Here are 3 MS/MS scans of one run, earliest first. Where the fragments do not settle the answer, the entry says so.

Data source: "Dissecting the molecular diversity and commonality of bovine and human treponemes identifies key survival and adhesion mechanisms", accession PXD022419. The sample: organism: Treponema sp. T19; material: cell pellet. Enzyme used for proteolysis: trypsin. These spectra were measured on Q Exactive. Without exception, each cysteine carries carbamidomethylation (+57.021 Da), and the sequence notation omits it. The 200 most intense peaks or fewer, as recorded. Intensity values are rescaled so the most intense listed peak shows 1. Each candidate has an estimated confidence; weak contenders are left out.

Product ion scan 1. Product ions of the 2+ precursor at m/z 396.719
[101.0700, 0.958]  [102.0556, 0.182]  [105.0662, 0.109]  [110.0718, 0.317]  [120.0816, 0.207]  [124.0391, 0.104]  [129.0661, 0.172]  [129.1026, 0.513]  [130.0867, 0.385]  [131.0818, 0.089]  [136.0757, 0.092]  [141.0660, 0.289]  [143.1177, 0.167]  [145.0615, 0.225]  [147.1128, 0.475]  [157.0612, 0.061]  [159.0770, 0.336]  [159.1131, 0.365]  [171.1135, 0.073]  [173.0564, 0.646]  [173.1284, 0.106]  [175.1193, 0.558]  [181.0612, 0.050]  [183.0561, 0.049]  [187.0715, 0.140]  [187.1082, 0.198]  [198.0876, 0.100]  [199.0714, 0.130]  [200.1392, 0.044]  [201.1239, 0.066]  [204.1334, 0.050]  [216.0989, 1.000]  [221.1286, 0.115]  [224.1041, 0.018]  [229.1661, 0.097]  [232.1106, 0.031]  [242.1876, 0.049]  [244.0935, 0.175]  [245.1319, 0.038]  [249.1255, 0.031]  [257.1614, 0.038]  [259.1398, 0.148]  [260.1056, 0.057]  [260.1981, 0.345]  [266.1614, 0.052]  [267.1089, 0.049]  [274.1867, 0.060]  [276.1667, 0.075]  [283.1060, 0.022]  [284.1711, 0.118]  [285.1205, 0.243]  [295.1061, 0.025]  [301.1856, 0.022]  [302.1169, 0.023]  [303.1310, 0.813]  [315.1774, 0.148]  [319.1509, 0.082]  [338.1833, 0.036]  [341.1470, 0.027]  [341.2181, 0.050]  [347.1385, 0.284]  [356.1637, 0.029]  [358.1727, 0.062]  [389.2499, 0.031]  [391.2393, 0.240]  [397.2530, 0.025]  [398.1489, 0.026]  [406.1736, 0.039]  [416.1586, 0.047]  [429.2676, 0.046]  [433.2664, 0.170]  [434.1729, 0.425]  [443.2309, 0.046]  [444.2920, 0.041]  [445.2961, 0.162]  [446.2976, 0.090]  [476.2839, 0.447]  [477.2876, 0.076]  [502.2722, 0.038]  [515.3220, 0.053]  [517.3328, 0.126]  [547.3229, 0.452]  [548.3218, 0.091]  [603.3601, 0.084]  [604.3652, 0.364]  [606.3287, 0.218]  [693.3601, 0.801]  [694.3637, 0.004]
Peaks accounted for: -
Match: no confident match

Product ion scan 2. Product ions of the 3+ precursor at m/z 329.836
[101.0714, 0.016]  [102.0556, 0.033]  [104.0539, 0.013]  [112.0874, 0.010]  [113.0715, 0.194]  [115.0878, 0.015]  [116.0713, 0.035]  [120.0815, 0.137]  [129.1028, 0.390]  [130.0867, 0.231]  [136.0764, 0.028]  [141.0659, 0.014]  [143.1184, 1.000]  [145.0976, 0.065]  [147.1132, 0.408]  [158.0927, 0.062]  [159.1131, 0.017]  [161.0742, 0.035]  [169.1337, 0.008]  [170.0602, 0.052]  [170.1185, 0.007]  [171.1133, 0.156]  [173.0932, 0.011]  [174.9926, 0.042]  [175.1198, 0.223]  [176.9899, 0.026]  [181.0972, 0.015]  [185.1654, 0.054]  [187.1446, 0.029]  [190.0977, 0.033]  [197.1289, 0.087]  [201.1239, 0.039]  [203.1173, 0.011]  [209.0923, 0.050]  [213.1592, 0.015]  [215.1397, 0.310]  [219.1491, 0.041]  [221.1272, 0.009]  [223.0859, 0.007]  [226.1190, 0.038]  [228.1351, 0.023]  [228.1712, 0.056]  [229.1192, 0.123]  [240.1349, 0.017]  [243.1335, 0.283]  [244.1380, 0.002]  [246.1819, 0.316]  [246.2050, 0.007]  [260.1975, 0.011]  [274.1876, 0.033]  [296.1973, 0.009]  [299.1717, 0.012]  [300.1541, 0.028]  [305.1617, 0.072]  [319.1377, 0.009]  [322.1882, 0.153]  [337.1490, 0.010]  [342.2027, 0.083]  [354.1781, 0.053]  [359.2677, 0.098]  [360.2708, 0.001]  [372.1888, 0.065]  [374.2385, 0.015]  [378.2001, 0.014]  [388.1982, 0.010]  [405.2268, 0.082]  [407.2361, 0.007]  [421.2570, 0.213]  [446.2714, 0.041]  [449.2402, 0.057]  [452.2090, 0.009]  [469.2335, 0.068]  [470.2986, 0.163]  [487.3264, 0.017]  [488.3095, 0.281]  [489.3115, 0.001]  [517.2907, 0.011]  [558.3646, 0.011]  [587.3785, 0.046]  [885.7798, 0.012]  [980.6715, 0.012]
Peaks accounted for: -
Match: not identified

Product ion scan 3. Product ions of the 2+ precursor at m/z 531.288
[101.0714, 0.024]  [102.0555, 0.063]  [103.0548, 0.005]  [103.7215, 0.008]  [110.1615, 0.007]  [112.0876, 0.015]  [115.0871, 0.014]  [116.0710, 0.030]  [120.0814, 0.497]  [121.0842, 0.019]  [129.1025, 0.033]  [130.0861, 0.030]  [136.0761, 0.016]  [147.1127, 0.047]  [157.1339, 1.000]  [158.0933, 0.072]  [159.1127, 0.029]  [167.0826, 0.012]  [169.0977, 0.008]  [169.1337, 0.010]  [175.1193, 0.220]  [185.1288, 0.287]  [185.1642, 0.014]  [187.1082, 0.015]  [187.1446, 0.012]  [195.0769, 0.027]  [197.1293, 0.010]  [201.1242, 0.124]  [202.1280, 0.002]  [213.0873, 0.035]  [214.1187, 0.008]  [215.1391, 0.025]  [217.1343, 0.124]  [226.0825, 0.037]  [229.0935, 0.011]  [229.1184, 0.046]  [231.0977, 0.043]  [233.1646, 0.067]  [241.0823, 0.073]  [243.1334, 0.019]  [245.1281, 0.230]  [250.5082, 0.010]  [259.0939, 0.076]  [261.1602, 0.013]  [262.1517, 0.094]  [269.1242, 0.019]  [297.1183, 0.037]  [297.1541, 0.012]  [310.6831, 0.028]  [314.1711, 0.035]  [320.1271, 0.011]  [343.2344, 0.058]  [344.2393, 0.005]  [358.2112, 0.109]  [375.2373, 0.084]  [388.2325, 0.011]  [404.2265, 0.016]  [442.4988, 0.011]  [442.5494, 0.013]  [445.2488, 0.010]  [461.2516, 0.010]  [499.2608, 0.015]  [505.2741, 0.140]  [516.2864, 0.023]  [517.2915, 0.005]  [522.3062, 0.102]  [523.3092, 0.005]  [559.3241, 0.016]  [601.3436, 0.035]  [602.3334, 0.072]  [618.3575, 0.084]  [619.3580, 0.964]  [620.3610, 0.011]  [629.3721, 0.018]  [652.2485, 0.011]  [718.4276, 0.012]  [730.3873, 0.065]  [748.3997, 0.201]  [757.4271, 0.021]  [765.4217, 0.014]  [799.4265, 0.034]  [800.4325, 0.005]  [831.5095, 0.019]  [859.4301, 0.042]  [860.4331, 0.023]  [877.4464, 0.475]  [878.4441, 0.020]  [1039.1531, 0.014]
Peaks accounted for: y1 +R 175.1193; y2 +S 262.1517; y3 +L 375.2373; y4 +F 522.3062; y5 +P 619.3580; y6 +E 748.3997; y7 +E 877.4464; b2 +AI 185.1288; b3 +E 314.1711; y1-NH3 158.0933; y2-NH3 245.1281; y3-NH3 358.2112; y4-NH3 505.2741; y5-H2O 601.3436; y5-NH3 602.3334; y6-H2O 730.3873; y7-H2O 859.4301; a2 157.1339; internal LS 201.1242; internal IE-CO 215.1391; internal EE-CO 231.0977; internal FL-CO 233.1646; internal EE-H2O 241.0823; internal IE 243.1334; internal EE 259.0939; internal FL 261.1602; internal PFLS 445.2488; immonium E 102.0555; immonium R-NH3 112.0876; immonium F 120.0814; immonium F M+1 121.0842; internal LS M+1 202.1280; y4 M+1 523.3092; y5 M+1 620.3610; y7-H2O M+1 860.4331; y7 M+1 878.4441
Match: AIEEPFLSR (confidence 0.99)
Chemical formula: C48H76N12O15
Intensity explained: 82%
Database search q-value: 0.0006